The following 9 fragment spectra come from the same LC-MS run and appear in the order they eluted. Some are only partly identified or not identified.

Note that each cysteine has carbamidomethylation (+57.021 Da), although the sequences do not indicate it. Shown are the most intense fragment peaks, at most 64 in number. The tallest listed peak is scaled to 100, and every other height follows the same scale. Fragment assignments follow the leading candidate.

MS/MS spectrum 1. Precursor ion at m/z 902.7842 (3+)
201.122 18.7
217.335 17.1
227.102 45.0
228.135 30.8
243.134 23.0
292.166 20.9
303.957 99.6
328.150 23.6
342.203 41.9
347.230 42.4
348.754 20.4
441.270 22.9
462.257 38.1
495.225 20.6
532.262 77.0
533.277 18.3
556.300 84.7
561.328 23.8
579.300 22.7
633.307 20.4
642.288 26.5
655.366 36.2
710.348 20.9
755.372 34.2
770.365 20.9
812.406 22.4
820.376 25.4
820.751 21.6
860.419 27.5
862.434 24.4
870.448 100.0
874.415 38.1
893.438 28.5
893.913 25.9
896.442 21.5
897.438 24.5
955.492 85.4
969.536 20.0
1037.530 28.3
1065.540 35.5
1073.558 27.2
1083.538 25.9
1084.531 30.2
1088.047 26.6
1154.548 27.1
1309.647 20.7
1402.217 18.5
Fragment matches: {"y5": 532.262, "y6": 633.307, "y7": 770.365, "y11": 1154.548, "y15^2": 812.406, "b4": 495.225, "b5": 642.288, "b6": 755.372, "b9": 1083.538, "b11": 1309.647, "b18^2": 1037.530, "b19^2": 1088.047, "b9-H2O": 1065.540, "b9-H2O^2": 533.277, "a2": 201.122, "internal TPE": 328.150}
Top hit: EVEHFLKAEPEKN(+0.98)GEVVHTPETSV
Chance of being right: 80%

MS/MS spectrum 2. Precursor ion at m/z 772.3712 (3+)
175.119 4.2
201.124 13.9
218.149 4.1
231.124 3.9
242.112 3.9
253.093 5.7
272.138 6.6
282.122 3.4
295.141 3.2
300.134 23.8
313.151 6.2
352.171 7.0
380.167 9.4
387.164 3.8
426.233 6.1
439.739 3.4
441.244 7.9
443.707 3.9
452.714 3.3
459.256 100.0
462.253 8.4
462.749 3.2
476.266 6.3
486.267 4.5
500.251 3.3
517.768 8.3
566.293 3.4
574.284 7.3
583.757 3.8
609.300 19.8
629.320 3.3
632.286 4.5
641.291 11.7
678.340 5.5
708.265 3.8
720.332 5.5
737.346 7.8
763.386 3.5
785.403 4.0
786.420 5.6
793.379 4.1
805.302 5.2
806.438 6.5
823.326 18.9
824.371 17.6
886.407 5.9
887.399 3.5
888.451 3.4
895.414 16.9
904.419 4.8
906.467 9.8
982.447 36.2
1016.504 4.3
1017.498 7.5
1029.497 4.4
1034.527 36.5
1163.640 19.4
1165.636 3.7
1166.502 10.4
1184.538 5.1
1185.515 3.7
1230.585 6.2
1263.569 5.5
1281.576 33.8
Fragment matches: none made
Top hit: unassigned

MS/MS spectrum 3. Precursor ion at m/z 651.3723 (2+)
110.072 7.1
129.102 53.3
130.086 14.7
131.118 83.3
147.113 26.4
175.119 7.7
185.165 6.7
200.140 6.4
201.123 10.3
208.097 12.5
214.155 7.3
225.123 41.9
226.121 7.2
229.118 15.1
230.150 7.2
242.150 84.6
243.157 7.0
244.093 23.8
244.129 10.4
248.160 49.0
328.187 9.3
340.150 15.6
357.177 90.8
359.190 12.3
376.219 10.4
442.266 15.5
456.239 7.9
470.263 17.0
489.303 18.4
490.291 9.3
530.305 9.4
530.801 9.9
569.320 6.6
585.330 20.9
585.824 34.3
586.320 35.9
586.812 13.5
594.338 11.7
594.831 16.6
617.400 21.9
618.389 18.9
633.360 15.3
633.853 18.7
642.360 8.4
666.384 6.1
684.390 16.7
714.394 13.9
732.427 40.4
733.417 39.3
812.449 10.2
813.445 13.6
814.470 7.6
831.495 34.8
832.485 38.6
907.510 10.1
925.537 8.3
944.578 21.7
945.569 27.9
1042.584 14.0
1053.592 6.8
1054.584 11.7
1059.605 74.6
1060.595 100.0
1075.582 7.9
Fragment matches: {"y1": 147.113, "y2": 248.160, "y4": 490.291, "y5": 618.389, "y6": 733.417, "y7": 832.485, "y8": 945.569, "y9": 1060.595, "y9^2": 530.801, "y10^2": 594.831, "b2": 242.150, "b3": 357.177, "b4": 470.263, "b5": 569.320, "b7": 812.449, "b8": 925.537, "b9": 1054.584, "y1-H2O": 129.102, "y1-NH3": 130.086, "y2-H2O": 230.150, "y3-H2O": 359.190, "y7-H2O": 814.470, "y9-H2O": 1042.584, "y10-H2O^2": 585.824, "y10-NH3^2": 586.320, "b2-NH3": 225.123, "b3-NH3": 340.150, "b8-H2O": 907.510, "a2": 214.155, "a4": 442.266, "prec-H2O^2": 642.360, "internal DL-CO": 201.123, "internal DL": 229.118, "internal QD": 244.093, "internal DK": 244.129, "internal DLV": 328.187}
Top hit: LQDLVDKLQ(+0.98)TK
Chance of being right: 90%
Mods: deamidation on Q9 | Elemental formula: C57H100N14O20 | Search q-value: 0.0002 | Source protein: Myosin-4 (Myh4, Q5SX39) | Stretches of unproven order: none

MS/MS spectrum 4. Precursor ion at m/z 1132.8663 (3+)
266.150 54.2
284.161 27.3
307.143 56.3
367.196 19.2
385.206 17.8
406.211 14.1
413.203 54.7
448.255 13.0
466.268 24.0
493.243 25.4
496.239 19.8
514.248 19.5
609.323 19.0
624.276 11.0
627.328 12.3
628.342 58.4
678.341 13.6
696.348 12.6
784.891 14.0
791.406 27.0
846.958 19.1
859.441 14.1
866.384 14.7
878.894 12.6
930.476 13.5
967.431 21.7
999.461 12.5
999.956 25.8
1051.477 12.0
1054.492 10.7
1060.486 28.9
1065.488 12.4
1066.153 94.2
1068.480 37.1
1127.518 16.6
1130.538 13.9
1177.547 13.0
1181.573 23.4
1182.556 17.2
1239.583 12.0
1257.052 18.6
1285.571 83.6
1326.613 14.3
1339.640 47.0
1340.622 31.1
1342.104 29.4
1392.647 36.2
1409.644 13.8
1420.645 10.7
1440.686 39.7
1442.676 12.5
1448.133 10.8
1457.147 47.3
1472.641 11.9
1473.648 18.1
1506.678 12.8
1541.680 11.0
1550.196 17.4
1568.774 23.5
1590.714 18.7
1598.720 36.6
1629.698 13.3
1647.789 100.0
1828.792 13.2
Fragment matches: {"y2": 307.143, "y3": 406.211, "y4": 493.243, "y5": 624.276, "y7": 866.384, "y8": 967.431, "y9": 1068.480, "y10": 1181.573, "y12": 1339.640, "y13": 1440.686, "y14": 1568.774, "y14^2": 784.891, "y22^2": 1257.052, "y23^2": 1285.571, "y24^2": 1342.104, "y25^2": 1392.647, "y26^2": 1457.147, "y27^2": 1506.678, "y28^2": 1550.196, "y29^2": 1598.720, "y29^3": 1066.153, "b4": 385.206, "b17": 1828.792, "y26-H2O^2": 1448.133, "y28-NH3^2": 1541.680, "b4-H2O": 367.196, "b5-H2O": 466.268, "b7-H2O": 696.348, "b11-H2O": 1127.518, "internal PSV-H2O": 266.150, "internal PSV": 284.161, "internal PSVE": 413.203, "internal PSVET": 514.248}
Top hit: SLPSVETLGCTSVICSDKTGTLTTNQMSVCK with a sodium ion in place of a proton (+21.982 Da); the site is not settled
Chance of being right: 90%
Source protein: Sarcoplasmic/endoplasmic reticulum calcium ATPase 1 (Atp2a1, Q8R429)

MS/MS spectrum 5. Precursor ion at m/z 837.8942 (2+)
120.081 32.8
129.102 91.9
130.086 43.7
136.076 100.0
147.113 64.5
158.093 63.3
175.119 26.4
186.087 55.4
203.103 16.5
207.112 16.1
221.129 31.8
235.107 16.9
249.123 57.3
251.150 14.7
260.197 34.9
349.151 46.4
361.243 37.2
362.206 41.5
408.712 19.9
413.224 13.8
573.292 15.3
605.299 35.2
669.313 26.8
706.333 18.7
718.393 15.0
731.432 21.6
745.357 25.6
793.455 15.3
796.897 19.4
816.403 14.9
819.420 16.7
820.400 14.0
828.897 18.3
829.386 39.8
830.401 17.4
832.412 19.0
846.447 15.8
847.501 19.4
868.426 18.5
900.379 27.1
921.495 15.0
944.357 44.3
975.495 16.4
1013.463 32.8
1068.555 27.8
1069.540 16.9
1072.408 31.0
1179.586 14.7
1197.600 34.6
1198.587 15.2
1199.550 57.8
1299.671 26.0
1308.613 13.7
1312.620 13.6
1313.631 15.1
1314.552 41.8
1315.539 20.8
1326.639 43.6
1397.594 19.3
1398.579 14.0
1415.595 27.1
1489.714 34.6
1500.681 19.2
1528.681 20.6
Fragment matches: {"y1": 147.113, "y2": 260.197, "y3": 361.243, "y6": 731.432, "y9": 1068.555, "y10": 1197.600, "y11": 1326.639, "y12": 1489.714, "y12^2": 745.357, "b2": 186.087, "b3": 349.151, "b8": 944.357, "b9": 1072.408, "b11": 1314.552, "b12": 1415.595, "b13": 1528.681, "y1-H2O": 129.102, "y1-NH3": 130.086, "y10-H2O": 1179.586, "y11-H2O": 1308.613, "b12-H2O": 1397.594, "b12-NH3": 1398.579, "a2": 158.093, "a13": 1500.681, "prec-H2O^2": 828.897, "prec-NH3^2": 829.386, "internal AY-CO": 207.112, "internal AY": 235.107, "imm Y": 136.076}
Top hit: NAYEESLDQLETLK with a sodium ion in place of a proton (+21.982 Da); the site is not settled
Chance of being right: 90%

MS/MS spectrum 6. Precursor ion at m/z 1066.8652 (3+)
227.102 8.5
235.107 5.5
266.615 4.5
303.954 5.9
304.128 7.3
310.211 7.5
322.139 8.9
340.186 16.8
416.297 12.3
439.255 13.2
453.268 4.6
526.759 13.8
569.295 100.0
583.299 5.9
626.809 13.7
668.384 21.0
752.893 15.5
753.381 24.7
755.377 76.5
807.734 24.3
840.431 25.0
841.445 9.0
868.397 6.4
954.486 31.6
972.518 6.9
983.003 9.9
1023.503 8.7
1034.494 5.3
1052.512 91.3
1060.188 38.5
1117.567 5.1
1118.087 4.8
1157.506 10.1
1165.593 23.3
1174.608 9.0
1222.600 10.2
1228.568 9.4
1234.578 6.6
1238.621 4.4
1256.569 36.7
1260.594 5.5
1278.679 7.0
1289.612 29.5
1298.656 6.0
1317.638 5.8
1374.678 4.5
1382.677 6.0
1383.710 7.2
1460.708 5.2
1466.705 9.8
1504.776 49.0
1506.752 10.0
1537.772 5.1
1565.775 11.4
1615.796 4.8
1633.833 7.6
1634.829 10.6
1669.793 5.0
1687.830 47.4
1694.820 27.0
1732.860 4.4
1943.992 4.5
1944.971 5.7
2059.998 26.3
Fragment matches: none made
Top hit: no confident match

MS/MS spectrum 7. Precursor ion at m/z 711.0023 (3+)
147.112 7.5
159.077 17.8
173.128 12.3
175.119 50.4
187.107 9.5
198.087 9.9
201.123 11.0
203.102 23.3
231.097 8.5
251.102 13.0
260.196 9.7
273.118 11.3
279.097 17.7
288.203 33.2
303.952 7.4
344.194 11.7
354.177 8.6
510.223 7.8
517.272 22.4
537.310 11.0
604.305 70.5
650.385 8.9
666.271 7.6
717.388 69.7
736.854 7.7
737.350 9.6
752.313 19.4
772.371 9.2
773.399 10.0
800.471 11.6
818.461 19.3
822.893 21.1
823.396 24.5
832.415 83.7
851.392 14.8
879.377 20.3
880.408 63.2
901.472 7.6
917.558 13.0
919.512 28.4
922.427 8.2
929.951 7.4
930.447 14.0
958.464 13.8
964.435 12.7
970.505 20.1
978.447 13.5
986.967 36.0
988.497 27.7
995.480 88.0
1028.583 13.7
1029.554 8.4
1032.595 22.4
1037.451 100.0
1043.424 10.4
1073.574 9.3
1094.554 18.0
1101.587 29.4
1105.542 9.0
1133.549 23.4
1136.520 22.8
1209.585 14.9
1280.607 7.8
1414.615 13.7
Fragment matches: none made
Top hit: no confident match

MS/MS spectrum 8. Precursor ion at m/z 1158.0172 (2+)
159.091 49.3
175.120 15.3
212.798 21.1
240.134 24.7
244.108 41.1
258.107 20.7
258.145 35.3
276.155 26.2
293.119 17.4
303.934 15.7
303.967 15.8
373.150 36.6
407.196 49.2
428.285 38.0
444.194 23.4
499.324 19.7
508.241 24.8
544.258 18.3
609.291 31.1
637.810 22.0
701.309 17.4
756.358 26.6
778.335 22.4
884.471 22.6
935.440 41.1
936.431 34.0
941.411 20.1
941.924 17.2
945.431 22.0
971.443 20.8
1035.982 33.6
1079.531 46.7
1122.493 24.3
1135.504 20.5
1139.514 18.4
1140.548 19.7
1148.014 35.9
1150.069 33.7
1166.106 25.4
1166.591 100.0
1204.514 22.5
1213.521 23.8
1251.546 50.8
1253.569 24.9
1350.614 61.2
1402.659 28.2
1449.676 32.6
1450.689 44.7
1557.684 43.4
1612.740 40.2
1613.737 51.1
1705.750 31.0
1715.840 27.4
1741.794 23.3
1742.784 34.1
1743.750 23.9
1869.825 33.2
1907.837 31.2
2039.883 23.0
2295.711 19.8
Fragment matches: {"y2": 276.155, "y3": 407.196, "y4": 508.241, "y5": 609.291, "y6": 756.358, "y15": 1743.750, "y17^2": 936.431, "b2": 244.108, "b3": 373.150, "b4": 444.194, "b19": 2039.883, "y2-H2O": 258.145, "internal GEA": 258.107, "imm W": 159.091}
Top hit: WGEAGAEYVVESTGVFTTMEK plus an aluminium ion in place of three protons (+23.958 Da), site not determined
Chance of being right: 40%

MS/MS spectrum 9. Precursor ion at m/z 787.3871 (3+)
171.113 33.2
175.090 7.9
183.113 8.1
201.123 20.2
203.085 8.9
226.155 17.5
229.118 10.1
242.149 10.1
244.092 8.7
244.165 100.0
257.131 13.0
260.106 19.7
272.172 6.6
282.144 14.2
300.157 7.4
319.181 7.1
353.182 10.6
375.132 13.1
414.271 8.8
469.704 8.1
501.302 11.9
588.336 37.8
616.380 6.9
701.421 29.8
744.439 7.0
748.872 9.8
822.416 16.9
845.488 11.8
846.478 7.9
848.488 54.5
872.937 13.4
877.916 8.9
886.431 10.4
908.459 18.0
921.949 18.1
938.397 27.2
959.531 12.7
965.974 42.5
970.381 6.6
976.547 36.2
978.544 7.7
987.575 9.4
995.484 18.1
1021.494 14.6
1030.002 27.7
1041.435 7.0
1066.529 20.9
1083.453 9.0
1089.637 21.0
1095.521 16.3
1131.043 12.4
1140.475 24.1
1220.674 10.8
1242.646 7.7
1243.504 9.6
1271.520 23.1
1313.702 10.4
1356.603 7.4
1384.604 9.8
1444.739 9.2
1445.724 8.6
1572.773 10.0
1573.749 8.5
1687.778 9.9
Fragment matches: none made
Top hit: unknown

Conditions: In terms of species, the sample is from Mus musculus. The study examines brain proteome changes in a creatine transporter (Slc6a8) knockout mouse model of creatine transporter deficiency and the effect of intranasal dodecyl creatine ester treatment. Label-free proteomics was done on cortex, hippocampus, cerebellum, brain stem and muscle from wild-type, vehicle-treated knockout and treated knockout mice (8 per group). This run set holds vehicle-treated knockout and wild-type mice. Proteolysis: trypsin. Setup: Q Exactive HF, HCD.